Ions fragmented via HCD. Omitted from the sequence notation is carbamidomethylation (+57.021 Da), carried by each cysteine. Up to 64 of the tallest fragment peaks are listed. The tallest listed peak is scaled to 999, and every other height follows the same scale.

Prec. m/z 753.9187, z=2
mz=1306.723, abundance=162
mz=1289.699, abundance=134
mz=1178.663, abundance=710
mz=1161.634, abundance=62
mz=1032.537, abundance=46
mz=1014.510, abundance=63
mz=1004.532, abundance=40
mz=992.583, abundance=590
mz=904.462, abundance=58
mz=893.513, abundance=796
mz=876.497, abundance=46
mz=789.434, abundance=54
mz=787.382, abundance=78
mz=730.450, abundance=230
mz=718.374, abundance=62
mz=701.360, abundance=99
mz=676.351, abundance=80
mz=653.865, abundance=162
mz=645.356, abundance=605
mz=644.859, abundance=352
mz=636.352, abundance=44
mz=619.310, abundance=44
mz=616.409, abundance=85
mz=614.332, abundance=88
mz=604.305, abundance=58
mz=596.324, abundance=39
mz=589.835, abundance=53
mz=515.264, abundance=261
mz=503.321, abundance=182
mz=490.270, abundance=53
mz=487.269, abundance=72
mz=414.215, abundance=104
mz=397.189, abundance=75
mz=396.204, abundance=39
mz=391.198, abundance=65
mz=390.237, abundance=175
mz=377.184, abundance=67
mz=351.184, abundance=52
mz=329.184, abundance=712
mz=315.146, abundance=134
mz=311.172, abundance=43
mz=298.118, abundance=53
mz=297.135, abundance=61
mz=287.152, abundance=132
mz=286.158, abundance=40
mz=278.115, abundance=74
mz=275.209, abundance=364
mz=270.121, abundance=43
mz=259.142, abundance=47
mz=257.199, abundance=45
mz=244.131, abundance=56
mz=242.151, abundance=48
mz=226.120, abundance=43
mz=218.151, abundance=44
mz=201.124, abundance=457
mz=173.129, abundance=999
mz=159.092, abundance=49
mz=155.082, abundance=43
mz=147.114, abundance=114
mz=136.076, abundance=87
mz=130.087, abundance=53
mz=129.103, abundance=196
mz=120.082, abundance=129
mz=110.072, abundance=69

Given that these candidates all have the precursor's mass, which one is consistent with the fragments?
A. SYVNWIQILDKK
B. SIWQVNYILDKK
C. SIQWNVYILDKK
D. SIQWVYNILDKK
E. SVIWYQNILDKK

Final answer: D, SIQWVYNILDKK. b and y ion matches: 6 for A, 13 for B, 14 for C, 17 for D and 7 for E.

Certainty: 0.99
Peaks accounted for: 129.10 (y1-H2O), 130.09 (y1-NH3), 136.08 (imm. Y), 147.11 (y1), 159.09 (imm. W), 173.13 (a2), 201.12 (b2), 242.15 (int(IQ)), 244.13 (int(DK)), 257.20 (y2-H2O), 275.21 (y2), 278.12 (int(YN)), 286.16 (int(WV)), 287.15 (int(QW-CO)), 311.17 (b3-H2O), 315.15 (int(QW)), 329.18 (b3), 377.18 (int(VYN)), 390.24 (y3), 391.20 (int(YNI)), 414.22 (int(QWV)), 487.27 (a4), 490.27 (int(VYNI)), 503.32 (y4), 515.26 (b4), 589.84 (y9^2), 596.32 (b5-H2O), 614.33 (b5), 616.41 (y5), 644.86 (y10-H2O^2), 645.36 (y10-NH3^2), 653.87 (y10^2), 730.45 (y6), 893.51 (y7), 992.58 (y8), 1004.53 (b8), 1161.63 (y9-NH3), 1178.66 (y9), 1289.70 (y10-NH3), 1306.72 (y10)